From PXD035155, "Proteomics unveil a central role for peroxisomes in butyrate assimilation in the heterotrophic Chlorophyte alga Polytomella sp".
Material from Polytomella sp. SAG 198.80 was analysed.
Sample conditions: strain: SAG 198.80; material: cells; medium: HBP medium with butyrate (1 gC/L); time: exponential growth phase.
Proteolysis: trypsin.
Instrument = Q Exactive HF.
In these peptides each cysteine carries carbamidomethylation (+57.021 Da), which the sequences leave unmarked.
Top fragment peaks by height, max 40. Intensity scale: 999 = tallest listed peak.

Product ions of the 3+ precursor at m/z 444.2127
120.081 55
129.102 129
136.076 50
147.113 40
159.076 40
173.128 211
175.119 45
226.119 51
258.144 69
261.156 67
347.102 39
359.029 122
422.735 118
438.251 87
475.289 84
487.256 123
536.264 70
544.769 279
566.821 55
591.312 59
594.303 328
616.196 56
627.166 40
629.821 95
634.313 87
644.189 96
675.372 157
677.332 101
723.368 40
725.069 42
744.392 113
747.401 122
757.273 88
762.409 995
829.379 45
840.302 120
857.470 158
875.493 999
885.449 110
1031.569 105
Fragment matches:
y1 +K	147.113
y2 +N	261.156
y4 +TL	475.289
y7 +CHI	885.449
y9 2+ +DA	536.264
y1-H2O	129.102
Candidate: VCDACHITLNK (90%)
PTMs: only the fixed ones | Calculated mass: 1329.6169 Da | Precursor error: -0.5 ppm | Intensity explained: 9% | Neutral mass: 1329.616 Da | Stretches of unproven order: V1-C2, D3-A4, C5-I7, T8-L9